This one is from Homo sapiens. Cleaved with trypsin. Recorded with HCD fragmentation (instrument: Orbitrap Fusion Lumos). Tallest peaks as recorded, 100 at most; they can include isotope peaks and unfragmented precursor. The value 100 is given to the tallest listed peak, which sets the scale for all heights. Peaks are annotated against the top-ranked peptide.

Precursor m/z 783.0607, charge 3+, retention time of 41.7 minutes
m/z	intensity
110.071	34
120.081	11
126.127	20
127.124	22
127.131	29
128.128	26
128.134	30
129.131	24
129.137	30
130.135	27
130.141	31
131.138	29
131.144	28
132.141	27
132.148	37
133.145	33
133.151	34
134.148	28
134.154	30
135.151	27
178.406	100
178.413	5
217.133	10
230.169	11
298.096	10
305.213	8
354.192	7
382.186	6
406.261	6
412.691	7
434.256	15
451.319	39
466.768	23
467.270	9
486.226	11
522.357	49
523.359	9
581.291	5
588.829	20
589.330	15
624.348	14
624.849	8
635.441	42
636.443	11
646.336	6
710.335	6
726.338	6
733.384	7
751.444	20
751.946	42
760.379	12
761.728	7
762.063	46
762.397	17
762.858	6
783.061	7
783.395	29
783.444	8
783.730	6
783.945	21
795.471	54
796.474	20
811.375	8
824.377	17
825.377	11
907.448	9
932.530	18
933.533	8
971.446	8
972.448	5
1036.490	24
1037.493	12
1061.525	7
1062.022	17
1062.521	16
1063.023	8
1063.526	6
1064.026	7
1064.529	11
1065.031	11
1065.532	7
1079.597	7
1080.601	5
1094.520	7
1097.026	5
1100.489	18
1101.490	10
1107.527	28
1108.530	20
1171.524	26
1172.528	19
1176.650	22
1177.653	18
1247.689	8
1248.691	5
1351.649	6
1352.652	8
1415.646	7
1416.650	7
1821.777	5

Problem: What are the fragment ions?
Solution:
immonium H: 110.07
immonium F: 120.08
reporter ion: 126.13
reporter ion: 127.12
reporter ion: 127.13
reporter ion: 128.13
reporter ion: 128.13
reporter ion: 129.13
reporter ion: 129.14
reporter ion: 130.14
reporter ion: 130.14
reporter ion: 131.14
reporter ion: 131.14
reporter ion: 132.14
reporter ion: 132.15
reporter ion: 133.15
reporter ion: 133.15
reporter ion: 134.15
reporter ion: 134.15
reporter ion: 135.15
int. HC[Carbamidomethyl]: 298.10
whole tag: 305.21
int. PFH: 382.19
a1: 406.26
b1: 434.26
y1: 451.32
y5 2+: 466.77
y5 2+ isotope: 467.27
y2: 522.36
y2 isotope: 523.36
b2: 581.29
y7 2+: 588.83
y7 2+ isotope: 589.33
y8 2+: 624.35
y8 2+ isotope: 624.85
y3: 635.44
y3 isotope: 636.44
b3-CH4SO: 646.34
b3: 710.34
int. PFHC[Carbamidomethyl]LA: 726.34
b4-CH4SO: 760.38
p-CH4SO 3+: 761.73
p 3+: 783.06
y4: 795.47
y4 isotope: 796.47
b4: 824.38
b4 isotope: 825.38
b5-CH4SO: 907.45
y5: 932.53
y5 isotope: 933.53
b5: 971.45
b5 isotope: 972.45
b6-CH4SO: 1036.49
b6-CH4SO isotope: 1037.49
y6: 1079.60
y6 isotope: 1080.60
b6: 1100.49
b6 isotope: 1101.49
b7-CH4SO: 1107.53
b7-CH4SO isotope: 1108.53
b7: 1171.52
b7 isotope: 1172.53
y7: 1176.65
y7 isotope: 1177.65
y8: 1247.69
y8 isotope: 1248.69
b9-CH4SO: 1351.65
b9-CH4SO isotope: 1352.65
b9: 1415.65
b9 isotope: 1416.65

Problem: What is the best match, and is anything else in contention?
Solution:
1) [TMTpro]-EM[Oxidation]ENFEAPFHC[Carbamidomethyl]LAK[TMTpro] (almost certain, 99%)

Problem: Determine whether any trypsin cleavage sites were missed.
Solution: No.